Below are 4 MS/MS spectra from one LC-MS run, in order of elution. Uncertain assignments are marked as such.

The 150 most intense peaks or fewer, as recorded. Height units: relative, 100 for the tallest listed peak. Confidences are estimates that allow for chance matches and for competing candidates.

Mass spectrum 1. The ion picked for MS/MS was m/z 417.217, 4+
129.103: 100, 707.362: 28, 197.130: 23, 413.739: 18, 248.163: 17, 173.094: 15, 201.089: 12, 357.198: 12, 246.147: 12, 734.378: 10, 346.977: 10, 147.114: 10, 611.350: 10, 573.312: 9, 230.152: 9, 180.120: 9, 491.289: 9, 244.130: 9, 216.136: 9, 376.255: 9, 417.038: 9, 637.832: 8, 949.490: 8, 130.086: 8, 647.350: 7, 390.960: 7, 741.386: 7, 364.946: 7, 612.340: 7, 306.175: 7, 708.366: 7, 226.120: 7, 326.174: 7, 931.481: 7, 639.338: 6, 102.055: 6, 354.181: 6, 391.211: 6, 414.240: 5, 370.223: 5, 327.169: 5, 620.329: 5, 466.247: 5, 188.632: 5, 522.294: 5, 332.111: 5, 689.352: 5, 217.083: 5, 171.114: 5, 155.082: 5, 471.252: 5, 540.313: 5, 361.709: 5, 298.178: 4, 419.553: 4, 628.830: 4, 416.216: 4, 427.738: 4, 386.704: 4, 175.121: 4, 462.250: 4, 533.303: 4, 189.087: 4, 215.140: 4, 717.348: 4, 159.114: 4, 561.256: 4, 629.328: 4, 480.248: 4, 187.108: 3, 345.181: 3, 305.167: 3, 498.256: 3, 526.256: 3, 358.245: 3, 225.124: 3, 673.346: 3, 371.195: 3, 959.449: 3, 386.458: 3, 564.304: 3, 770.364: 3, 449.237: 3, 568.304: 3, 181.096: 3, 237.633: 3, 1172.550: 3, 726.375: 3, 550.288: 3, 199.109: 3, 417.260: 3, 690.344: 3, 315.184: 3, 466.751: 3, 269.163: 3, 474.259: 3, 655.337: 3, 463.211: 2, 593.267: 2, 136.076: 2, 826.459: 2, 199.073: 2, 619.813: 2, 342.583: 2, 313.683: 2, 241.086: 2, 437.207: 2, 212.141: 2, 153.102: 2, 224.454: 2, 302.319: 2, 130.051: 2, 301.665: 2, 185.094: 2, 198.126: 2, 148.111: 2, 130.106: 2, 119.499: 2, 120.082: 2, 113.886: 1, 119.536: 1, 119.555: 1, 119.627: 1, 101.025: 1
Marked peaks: y1 +K = 147.114 | y2 +T = 248.163 | y3 +K = 376.255 | y3^2 = 188.632 | y4 +D = 491.289 | y4^2 = 246.147 | y5 +E = 620.329 | y6 +S = 707.362 | y6^2 = 354.181 | y8 +EI = 949.490 | y11^2 +ELM(+57.02) = 690.344 | b2 +SK = 216.136 | b8^2 = 480.248 | y1-H2O = 129.103 | y1-NH3 = 130.086 | y2-H2O = 230.152 | y3-H2O = 358.245 | y3-NH3^2 = 180.120 | y4-NH3 = 474.259 | y4-NH3^2 = 237.633 | y5-H2O^2 = 301.665 | y6-H2O = 689.352 | y6-H2O^2 = 345.181 | y8-H2O = 931.481 | y8-H2O^2 = 466.247 | y12-NH3^2 = 717.348 | b2-H2O = 198.126 | b2-NH3 = 199.109 | b3-H2O = 269.163 | b8-H2O^2 = 471.252 | int(SED) = 332.111 | imm E = 102.055 | y1-H2O iso1 = 130.106 | y8-H2O^2 iso1 = 466.751 | y6 iso1 = 708.366
Rank 1: SKAELM(+57.02)EISEDKTK 60%; else SKAE(+57.02)LMEISEDKTK 10%
Same sequence; the site is what is uncertain.
Precursor neutral mass: 1664.839 Da

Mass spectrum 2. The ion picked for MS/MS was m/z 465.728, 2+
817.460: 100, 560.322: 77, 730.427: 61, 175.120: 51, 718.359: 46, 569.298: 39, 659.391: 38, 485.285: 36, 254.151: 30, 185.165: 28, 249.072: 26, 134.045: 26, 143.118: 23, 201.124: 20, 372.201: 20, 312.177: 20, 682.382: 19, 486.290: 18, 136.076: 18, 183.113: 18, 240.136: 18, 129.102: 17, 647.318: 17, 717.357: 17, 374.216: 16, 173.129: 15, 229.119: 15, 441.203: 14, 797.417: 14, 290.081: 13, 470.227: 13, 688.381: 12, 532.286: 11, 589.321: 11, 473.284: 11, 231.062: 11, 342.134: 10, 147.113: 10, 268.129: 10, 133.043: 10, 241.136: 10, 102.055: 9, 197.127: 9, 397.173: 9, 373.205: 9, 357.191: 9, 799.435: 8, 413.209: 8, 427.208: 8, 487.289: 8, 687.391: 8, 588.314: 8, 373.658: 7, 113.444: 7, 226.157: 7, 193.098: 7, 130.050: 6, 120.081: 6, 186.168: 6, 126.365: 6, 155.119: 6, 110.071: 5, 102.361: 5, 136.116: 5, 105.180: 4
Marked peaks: y1 +D = 134.045 | y2 +D = 249.072 | b2 +KP = 226.157 | b4 +ED = 470.227 | b5 +V = 569.298 | b6 +L = 682.382 | b7 +D = 797.417 | y2-H2O = 231.062 | imm E = 102.055
Rank 1: KPEDVLDD 70%
Precursor neutral mass: 929.441 Da

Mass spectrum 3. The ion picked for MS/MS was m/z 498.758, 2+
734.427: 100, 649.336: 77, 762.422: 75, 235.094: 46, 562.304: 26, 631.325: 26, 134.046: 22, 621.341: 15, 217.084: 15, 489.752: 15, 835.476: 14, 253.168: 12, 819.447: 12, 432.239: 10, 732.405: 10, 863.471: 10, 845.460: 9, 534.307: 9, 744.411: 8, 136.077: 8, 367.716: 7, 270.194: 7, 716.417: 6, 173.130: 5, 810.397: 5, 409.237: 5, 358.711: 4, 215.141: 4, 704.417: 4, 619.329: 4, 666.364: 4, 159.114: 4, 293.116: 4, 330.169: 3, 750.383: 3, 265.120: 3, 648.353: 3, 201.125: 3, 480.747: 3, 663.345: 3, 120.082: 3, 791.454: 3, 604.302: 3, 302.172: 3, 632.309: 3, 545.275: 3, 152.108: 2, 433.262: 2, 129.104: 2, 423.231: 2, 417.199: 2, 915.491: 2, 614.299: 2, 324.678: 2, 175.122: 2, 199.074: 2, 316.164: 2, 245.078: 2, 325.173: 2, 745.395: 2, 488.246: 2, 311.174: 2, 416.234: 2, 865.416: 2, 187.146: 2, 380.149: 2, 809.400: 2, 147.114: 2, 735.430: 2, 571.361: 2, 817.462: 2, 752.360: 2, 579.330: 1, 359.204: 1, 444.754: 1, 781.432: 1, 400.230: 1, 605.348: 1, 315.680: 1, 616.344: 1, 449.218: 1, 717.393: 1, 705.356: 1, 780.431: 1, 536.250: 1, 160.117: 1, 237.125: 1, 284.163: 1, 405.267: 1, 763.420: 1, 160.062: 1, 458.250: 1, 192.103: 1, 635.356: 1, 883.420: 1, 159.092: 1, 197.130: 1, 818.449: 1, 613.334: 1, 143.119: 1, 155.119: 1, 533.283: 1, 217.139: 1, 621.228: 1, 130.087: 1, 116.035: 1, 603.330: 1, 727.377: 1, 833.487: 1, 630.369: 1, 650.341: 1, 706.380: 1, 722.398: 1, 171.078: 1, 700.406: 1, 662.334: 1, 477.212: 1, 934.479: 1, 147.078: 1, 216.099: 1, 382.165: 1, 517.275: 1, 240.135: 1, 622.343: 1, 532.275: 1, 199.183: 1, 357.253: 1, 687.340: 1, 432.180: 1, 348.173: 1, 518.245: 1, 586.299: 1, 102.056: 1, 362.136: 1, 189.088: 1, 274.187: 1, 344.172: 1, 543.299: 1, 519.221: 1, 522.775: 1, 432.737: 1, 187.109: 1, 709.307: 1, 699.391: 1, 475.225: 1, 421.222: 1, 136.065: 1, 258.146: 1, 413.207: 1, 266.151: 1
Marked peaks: y1 +D = 134.046 | y2 +T = 235.094 | y7 = 883.420 | b2 +IR = 270.194 | b3 +Y = 433.262 | b4 +E = 562.304 | b5 +S = 649.336 | b5^2 = 325.173 | b6 +L = 762.422 | b7 +T = 863.471 | b7^2 = 432.239 | y1-H2O = 116.035 | y2-H2O = 217.084 | y3-H2O = 330.169 | y4-H2O = 417.199 | y6-H2O = 709.307 | y7-H2O = 865.416 | b2-NH3 = 253.168 | b3-NH3 = 416.234 | b4-NH3 = 545.275 | b5-H2O = 631.325 | b5-NH3 = 632.309 | b5-H2O^2 = 316.164 | b6-H2O = 744.411 | b6-NH3 = 745.395 | b7-H2O = 845.460 | b7-H2O^2 = 423.231 | a3 = 405.267 | a4 = 534.307 | a5 = 621.341 | a6 = 734.427 | a7 = 835.476 | precursor-H2O^2 = 489.752 | int(SL-CO) = 173.130 | int(LT-CO) = 187.146 | int(LT-H2O) = 197.130 | int(SL) = 201.125 | int(LT) = 215.141 | int(YE-CO) = 265.120 | int(SLT-H2O) = 284.163 | int(YE) = 293.116 | int(SLT) = 302.172 | int(YES-H2O) = 362.136 | int(YES) = 380.149 | int(RYE) = 449.218 | int(RYES) = 536.250 | imm E = 102.056 | imm Y = 136.077 | b7^2 iso1 = 432.737 | a5 iso1 = 622.343 | b5 iso1 = 650.341 | a6 iso1 = 735.430 | b6 iso1 = 763.420
Rank 1: IRYESLTD 99%
Modified residues: none
Molecular formula: C43H69N11O16
Theoretical neutral mass: 995.4924 Da
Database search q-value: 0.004
Precursor neutral mass: 995.501 Da
Residues whose order the peaks leave open: none

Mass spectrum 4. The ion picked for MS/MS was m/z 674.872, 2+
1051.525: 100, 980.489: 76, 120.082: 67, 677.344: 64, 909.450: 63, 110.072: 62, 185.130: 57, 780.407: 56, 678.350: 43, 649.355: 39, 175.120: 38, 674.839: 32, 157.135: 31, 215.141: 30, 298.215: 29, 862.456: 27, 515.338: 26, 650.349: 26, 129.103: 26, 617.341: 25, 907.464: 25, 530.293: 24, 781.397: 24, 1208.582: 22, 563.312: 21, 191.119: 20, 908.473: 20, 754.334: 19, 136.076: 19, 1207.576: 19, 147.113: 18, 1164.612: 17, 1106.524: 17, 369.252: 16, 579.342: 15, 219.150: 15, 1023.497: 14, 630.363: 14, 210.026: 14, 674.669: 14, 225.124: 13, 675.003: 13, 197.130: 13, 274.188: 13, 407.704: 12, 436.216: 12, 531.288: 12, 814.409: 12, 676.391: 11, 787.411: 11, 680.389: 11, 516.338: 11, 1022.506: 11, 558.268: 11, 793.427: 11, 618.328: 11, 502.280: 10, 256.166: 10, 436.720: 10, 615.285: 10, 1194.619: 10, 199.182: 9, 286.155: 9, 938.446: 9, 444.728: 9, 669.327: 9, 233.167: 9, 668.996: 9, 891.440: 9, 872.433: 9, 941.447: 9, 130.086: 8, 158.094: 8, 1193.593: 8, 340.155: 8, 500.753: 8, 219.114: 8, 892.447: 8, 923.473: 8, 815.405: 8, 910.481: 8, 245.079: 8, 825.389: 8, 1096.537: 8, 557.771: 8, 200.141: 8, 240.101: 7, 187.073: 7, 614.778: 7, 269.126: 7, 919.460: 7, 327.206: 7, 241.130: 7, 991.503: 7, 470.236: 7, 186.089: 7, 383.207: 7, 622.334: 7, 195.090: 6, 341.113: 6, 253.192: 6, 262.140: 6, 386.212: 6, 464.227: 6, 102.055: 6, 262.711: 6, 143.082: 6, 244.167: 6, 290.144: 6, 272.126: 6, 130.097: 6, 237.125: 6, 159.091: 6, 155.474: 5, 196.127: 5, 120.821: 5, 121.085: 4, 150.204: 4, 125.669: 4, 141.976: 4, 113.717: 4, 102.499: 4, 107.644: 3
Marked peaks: y1 +R = 175.120 | y2 +V = 274.188 | y6 = 617.341 | y7 +Y = 780.407 | y8 +Q(+0.98) = 909.450 | y9 +A = 980.489 | y10 +A = 1051.525 | y11 +I = 1164.612 | b2 +AL = 185.130 | b3 +I = 298.215 | b4 +A = 369.252 | y1-NH3 = 158.094 | y8-H2O = 891.440 | a2 = 157.135 | int(IAA) = 256.166 | int(AAQ(+0.98)) = 272.126 | imm Y = 136.076 | y8-H2O iso1 = 892.447
Rank 1: ALIAAQ(+0.98)YSGAQVR 95%; else ALIAAQYSGAQ(+0.98)VR 5%
Same sequence; the site is what is uncertain.
Modified residues: deamidation on Q6
Molecular formula: C59H97N17O19
Theoretical neutral mass: 1347.7147 Da
Precursor neutral mass: 1347.729 Da
Residues whose order the peaks leave open: A1-L2, S8-Q11

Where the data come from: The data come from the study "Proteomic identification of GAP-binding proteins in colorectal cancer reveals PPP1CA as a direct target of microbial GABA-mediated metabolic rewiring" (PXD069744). In terms of species, the sample is from Homo sapiens. Experimental condition: strain: RKO; material: cell lysate; health: colorectal cancer; treatment: glyceraldehyde 3-phosphate. Proteins were digested with trypsin. Fragmentation by HCD; spectra measured on Orbitrap Fusion Lumos.